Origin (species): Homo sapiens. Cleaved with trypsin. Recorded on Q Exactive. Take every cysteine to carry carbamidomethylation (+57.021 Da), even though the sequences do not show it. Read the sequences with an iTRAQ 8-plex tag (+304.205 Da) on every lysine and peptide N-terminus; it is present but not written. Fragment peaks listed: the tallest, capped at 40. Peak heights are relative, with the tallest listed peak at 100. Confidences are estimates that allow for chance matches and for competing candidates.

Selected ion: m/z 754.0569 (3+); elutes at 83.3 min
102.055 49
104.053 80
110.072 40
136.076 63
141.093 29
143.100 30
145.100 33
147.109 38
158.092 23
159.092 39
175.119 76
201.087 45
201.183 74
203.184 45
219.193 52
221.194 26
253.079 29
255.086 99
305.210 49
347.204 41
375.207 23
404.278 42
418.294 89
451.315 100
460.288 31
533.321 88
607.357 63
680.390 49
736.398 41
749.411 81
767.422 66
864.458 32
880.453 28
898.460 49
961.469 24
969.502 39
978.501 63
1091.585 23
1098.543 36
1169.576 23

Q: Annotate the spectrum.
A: {"E immonium": 102.06, "M immonium": 104.05, "y1-NH3": 158.09, "y1": 175.12, "internal AE": 201.09, "y3": 347.20, "b1": 418.29, "y4": 460.29, "b2": 533.32, "y5": 607.36, "b3": 680.39, "y6": 736.40, "b4-H2O": 749.41, "b4": 767.42, "y7": 864.46, "b5-H2O": 880.45, "b5": 898.46, "y8-NH3": 961.47, "b6": 969.50, "y8": 978.50, "y9": 1091.59, "b7": 1098.54, "b8": 1169.58}

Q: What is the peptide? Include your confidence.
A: LDFSMAEALNQEFLATR - 0.99

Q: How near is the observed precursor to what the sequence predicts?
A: Theoretical m/z = 754.0577, thus error = -1.0 ppm.

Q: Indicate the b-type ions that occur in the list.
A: b1, b2, b3, b4, b5, b6, b7 and b8.

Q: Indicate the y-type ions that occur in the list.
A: y1, y3, y4, y5, y6, y7, y8 and y9.

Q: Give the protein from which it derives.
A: Peripherin (PRPH, P41219), residues 78 to 94.